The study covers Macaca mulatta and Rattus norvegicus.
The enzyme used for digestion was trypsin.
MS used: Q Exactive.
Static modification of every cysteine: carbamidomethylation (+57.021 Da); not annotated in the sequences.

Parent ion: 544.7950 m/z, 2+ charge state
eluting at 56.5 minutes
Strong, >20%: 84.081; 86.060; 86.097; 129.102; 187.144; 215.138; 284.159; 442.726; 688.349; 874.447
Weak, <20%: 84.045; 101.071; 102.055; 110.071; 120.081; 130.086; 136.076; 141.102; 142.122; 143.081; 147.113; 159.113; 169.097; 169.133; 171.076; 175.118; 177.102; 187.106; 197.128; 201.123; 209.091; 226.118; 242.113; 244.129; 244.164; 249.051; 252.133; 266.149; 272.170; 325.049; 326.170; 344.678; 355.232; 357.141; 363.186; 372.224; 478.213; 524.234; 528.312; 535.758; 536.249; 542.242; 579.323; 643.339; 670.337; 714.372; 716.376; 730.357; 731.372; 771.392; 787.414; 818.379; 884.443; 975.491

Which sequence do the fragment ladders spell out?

A neutral mass of 1087.575 Da follows from the precursor at m/z 544.7950 with charge 2+.

Reading from the C-terminal end, the y series starts at water plus a proton (19.018):
y1 147.113: +128.095 = K
y3 363.186: +216.073 = a gap consistent with D + T, or E + S
y4 478.213: +115.027 = D
y6 688.349: +210.136 = a gap consistent with L/I + P
y7 787.414: +99.065 = V
y8 874.447: +87.033 = S
y9 975.491: +101.044 = T
Subtract the last y ion from the whole peptide (MH+): 113.09 = L/I

Result: LTSV(210.136 Da)D(216.073 Da)K, incomplete where a mass is shown. L stands for leucine or isoleucine, which have the same mass.

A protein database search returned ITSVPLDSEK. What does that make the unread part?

- PL: calculated 210.137, observed 210.136
- SE: calculated 216.075, observed 216.073
The peptide's calculated mass is 1087.576 Da.

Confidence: confident, 99%
Assignments: 147.113 y1 | 363.186 y3 | 478.213 y4 | 688.349 y6 | 344.678 y6(2+) | 787.414 y7 | 874.447 y8 | 975.491 y9 | 215.138 b2 | 129.102 y1-H2O | 130.086 y1-NH3 | 670.337 y6-H2O | 197.128 b2-H2O | 284.159 b3-H2O | 187.144 a2 | 159.113 SV-CO internal | 169.097 SV-H2O internal | 187.106 SV internal | 326.170 PLD internal | 542.242 PLDSE internal | 84.045 immonium E-H2O | 84.081 immonium K-NH3 | 86.097 immonium L/I | 102.055 immonium E